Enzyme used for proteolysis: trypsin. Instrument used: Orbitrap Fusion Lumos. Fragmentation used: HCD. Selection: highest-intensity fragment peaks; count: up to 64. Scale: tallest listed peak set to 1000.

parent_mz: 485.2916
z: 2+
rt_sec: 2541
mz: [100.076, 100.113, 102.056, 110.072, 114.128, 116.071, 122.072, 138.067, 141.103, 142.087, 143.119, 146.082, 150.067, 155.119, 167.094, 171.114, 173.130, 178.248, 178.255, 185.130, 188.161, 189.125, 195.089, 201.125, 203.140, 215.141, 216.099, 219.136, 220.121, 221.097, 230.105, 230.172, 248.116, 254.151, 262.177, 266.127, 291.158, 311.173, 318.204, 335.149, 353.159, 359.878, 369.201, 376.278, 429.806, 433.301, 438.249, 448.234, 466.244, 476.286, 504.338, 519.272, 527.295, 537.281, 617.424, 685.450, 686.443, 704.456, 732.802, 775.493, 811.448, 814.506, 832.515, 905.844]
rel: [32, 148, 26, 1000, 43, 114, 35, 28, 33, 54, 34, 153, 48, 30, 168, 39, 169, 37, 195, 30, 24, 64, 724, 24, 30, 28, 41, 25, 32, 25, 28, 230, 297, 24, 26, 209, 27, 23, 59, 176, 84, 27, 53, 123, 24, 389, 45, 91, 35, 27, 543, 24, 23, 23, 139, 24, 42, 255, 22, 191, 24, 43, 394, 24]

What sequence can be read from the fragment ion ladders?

The precursor m/z of 485.2916 at charge 2+ translates to a neutral mass of 968.569 Da.

Reading the y ions from the C-terminus, with water plus a proton (19.018) as the start:
y1 376.278: +357.260 = K(+229.16)
y2 433.301: +57.023 = G
y3 504.338: +71.037 = A
y4 617.424: +113.086 = L/I
y5 704.456: +87.032 = S
y6 775.493: +71.037 = A
y7 832.515: +57.022 = G
How far from the last y ion to MH+? 137.06 = H

We read the b series from the N-terminus, starting from a proton (1.007):
b2 195.089: +194.082 = a gap that fits G + H (order open)
b3 266.127: +71.038 = A
b4 353.159: +87.032 = S
b5 466.244: +113.085 = L/I
b6 537.281: +71.037 = A
From the last b ion to the whole peptide (MH+, less water): 414.28 = a gap that fits G + K(+229.16) (order open)

HGASIAGK(tmt), calculated mass 968.561 Da, is the peptide that was matched. These steps cannot tell L from I.

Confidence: secure, 99%
Peak annotations: 376.278 -> y1 | 433.301 -> y2 | 504.338 -> y3 | 617.424 -> y4 | 704.456 -> y5 | 775.493 -> y6 | 832.515 -> y7 | 195.089 -> b2 | 266.127 -> b3 | 353.159 -> b4 | 466.244 -> b5 | 537.281 -> b6 | 686.443 -> y5-H2O | 814.506 -> y7-H2O | 248.116 -> b3-H2O | 335.149 -> b4-H2O | 448.234 -> b5-H2O | 519.272 -> b6-H2O | 167.094 -> a2 | 438.249 -> a5 | 476.286 -> parent-H2O++ | 173.130 -> internal-SI-CO | 185.130 -> internal-IA | 201.125 -> internal-SI | 216.099 -> internal-GAS | 110.072 -> imm. H | 230.172 -> whole tag